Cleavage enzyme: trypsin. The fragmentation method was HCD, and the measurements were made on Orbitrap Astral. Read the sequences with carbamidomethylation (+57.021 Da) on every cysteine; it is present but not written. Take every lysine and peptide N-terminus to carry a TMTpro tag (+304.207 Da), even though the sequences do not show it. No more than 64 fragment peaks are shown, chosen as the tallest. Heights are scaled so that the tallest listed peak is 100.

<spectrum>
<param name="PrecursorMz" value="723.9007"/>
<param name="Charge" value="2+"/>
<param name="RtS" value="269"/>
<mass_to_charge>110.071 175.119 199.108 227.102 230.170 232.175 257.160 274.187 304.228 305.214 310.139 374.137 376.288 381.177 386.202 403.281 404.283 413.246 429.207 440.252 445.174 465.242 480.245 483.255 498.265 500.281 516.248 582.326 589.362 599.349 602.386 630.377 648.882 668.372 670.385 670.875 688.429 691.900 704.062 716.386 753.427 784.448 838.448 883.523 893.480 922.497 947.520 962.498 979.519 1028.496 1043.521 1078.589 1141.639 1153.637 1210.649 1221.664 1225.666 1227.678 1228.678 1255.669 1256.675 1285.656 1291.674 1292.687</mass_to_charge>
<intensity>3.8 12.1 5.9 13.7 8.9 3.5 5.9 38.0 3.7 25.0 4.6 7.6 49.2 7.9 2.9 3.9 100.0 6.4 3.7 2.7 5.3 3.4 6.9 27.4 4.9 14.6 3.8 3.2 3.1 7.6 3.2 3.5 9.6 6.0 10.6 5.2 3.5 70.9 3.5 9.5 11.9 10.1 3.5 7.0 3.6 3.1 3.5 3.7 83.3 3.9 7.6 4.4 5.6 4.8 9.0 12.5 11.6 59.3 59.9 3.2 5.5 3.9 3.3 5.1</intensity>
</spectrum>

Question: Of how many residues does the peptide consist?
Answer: Its length is 10 residues.

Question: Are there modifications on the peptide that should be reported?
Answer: Yes: oxidation on M4.

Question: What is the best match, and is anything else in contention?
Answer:
- VPEM[Oxidation]AVPEVR, probability 99%

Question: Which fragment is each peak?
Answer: 175.119 y1+, 257.160 y2-NH3+, 274.187 y2+, 305.214 cleaved tag, 374.137 int PEM[Oxidation], 376.288 a1+, 386.202 y3-NH3+, 404.283 b1+, 445.174 int PEM[Oxidation]A, 483.255 y4-NH3+, 500.281 y4+, 582.326 y5-NH3+, 599.349 y5+, 602.386 a3+, 630.377 b3+, 670.385 y6+, 691.900 precursor-CH4SO++, 753.427 y7-CH4SO+, 784.448 b5-CH4SO+, 883.523 b6-CH4SO+, 947.520 b6+, 979.519 y9-CH4SO+, 1043.521 y9+

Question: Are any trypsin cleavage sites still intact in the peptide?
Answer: It has none.

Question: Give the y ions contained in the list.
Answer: y1, y2, y4, y5, y6 and y9.

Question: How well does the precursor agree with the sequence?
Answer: The calculated m/z equals 723.9009; accordingly, the error equals -0.3 ppm.